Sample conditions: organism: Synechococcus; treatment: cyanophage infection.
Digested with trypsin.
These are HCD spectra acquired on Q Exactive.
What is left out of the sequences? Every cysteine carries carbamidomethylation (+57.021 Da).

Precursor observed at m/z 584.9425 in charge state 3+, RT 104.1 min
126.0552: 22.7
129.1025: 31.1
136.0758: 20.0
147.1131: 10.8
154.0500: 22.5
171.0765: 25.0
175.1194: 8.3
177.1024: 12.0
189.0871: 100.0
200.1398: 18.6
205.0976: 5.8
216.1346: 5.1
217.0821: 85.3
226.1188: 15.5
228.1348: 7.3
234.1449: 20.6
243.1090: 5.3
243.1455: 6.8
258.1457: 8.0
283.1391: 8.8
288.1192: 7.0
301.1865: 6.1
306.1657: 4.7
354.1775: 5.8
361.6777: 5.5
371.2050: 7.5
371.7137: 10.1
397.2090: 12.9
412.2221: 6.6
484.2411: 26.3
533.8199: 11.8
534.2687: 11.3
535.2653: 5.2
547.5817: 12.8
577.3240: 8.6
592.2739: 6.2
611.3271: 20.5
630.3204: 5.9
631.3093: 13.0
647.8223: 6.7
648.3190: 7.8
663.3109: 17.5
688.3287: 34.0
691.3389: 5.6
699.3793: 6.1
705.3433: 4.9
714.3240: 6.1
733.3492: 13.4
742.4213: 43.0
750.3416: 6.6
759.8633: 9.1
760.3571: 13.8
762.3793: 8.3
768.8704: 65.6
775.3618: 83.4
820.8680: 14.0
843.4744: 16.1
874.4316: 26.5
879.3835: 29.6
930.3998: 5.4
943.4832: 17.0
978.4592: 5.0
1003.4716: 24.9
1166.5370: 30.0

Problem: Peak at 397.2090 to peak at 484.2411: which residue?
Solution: The spacing comes out at 87.0321. That corresponds to serine (S), residue mass 87.0320.

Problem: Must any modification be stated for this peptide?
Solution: No.

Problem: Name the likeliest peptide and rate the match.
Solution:
1) SEAGNKYEVSGFSYSK - 0.99

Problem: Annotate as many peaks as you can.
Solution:
mz,ion
129.10,y1-H2O
136.08,imm(Y)
147.11,y1
177.10,int(GF-CO)
189.09,a2
205.10,int(GF)
216.13,y2-H2O
217.08,b2
234.14,y2
243.11,int(AGN)
243.15,int(NK)
288.12,b3
371.21,int(AGNK)
397.21,y3
484.24,y4
631.31,y5
647.82,y11++
648.32,y11++ iso1
688.33,y6
733.35,y13++
750.34,b7
759.86,y14-H2O++
760.36,y14-NH3++
768.87,y14++
775.36,y7
874.43,y8
879.38,b8
978.46,b9
1003.47,y9
1166.54,y10